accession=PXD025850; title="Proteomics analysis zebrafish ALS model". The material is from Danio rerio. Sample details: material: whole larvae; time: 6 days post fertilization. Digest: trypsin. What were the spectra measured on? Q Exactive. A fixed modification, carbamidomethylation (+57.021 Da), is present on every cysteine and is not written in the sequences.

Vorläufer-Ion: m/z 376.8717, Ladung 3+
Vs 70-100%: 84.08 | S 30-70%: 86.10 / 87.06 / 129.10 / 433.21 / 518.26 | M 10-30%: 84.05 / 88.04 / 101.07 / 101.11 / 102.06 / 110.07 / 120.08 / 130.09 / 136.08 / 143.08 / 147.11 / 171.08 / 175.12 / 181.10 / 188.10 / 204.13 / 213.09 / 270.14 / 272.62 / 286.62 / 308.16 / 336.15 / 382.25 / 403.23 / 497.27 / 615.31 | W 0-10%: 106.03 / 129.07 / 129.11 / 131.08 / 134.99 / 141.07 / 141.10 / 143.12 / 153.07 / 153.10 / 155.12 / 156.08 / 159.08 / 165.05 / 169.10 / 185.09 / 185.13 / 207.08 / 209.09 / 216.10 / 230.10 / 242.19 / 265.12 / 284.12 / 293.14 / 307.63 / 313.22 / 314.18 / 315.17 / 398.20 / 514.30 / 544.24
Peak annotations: 84.05 = Imm-Q-NH3 | 84.08 = Imm-K-NH3 | 86.10 = Imm-L/I | 87.06 = Imm-N | 88.04 = Imm-D | 101.07 = Imm-Q | 101.11 = a1 | 129.10 = y1-H2O | 130.09 = y1-NH3 | 147.11 = y1 | 204.13 = y2 | 242.19 = b2 | 284.12 = int. PDA | 308.16 = y6^2 | 313.22 = b3 | 314.18 = y3-H2O | 315.17 = y3-NH3 | 382.25 = b4-H2O | 403.23 = y4 | 497.27 = b5-NH3 | 514.30 = b5 | 518.26 = y5 | 615.31 = y6
Proposed sequence: KLASNPDAQGK
Certainty: 99%
Modified residues: none; Precursor mass error: -0.2 ppm; Share of listed intensity explained: 57%; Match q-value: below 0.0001; Protein's organism: Danio rerio; Measured neutral mass: 1127.593 Da